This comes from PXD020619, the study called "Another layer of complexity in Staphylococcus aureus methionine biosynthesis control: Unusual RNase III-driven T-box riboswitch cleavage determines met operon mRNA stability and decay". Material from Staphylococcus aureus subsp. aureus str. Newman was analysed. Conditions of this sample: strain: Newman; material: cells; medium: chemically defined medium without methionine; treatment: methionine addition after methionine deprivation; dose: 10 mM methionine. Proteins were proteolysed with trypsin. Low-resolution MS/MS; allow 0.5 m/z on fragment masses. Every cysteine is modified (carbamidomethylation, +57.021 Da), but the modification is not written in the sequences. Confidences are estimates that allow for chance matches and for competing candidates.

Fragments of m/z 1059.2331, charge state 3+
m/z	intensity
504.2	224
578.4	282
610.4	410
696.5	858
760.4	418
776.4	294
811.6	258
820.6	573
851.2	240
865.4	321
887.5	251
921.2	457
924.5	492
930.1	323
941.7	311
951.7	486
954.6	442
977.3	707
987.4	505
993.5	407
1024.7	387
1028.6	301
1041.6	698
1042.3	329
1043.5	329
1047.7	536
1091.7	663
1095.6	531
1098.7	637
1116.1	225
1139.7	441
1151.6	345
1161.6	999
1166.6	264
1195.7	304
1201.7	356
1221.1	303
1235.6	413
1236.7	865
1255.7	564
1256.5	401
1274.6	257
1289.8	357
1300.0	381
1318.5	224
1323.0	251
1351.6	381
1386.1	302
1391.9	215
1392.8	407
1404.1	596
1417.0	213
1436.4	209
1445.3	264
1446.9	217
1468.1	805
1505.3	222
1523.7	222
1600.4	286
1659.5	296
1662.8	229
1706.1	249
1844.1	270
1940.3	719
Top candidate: FGNDIAGVIVEPVAGNMGVVPPIEGFLQGLR[+10.0083]
Reliability: 60%
Could also be: none found
Peak assignments: {"y5-18": 578.4, "b9": 887.5, "b19^2+": 921.2, "y21^2+": 1095.6, "y10": 1139.7, "y23^2+": 1201.7, "y11": 1236.7, "y13-18": 1417.0}